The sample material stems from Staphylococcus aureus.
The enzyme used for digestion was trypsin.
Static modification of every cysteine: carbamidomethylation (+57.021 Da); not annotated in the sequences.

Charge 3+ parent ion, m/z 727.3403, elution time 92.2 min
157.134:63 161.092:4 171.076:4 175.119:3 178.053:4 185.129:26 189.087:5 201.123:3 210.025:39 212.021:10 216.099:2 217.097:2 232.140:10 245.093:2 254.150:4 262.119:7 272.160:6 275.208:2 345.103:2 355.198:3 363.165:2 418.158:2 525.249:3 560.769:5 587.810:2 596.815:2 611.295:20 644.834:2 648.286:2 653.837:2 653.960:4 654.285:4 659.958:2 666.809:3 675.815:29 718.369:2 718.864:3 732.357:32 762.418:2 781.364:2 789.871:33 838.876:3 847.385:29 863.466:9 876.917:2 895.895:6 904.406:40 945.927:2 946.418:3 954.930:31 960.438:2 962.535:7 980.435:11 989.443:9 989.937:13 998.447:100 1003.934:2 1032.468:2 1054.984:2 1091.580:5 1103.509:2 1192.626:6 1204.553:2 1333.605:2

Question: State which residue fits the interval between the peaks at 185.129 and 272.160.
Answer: Gap 87.031: serine (S), residue mass 87.032.

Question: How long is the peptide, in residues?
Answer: It has 19 residues.

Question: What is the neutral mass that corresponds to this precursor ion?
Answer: It comes to 2178.999 Da, via (m/z − 1.00728) × 3.

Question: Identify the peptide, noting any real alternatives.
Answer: ALSTNDDIETACRPFQEGR
Match confidence: almost certain

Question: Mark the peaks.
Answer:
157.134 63 a2
161.092 4 int(ST-CO)
171.076 4 int(ST-H2O)
175.119 3 y1
178.053 4 n/a
185.129 26 b2
189.087 5 int(ST)
201.123 3 int(LS)
210.025 39 n/a
212.021 10 n/a
216.099 2 int(TN)
217.097 2 n/a
232.140 10 y2
245.093 2 n/a
254.150 4 b3-H2O
262.119 7 n/a
272.160 6 b3
275.208 2 n/a
345.103 2 int(NDD)
355.198 3 b4-H2O
363.165 2 n/a
418.158 2 int(STND)
525.249 3 y8++
560.769 5 y9++
587.810 2 n/a
596.815 2 n/a
611.295 20 y10++
644.834 2 n/a
648.286 2 n/a
653.837 2 n/a
653.960 4 n/a
654.285 4 n/a
659.958 2 n/a
666.809 3 y11-H2O++
675.815 29 y11++
718.369 2 n/a
718.864 3 n/a
732.357 32 y12++
762.418 2 n/a
781.364 2 y13-NH3++
789.871 33 y13++
838.876 3 y14-NH3++
847.385 29 y14++
863.466 9 n/a
876.917 2 n/a
895.895 6 y15-NH3++
904.406 40 y15++
945.927 2 y16-H2O++
946.418 3 y16-NH3++
954.930 31 y16++
960.438 2 n/a
962.535 7 n/a
980.435 11 n/a
989.443 9 y17-H2O++
989.937 13 y17-NH3++
998.447 100 y17++
1003.934 2 n/a
1032.468 2 y8-NH3
1054.984 2 y18++
1091.580 5 n/a
1103.509 2 y9-NH3
1192.626 6 n/a
1204.553 2 y10-NH3
1333.605 2 y11-NH3

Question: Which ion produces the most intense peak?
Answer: The annotation at m/z 998.447 is y17++, which stands for the last 17 residues (STNDDIETACRPFQEGR), charge 2+.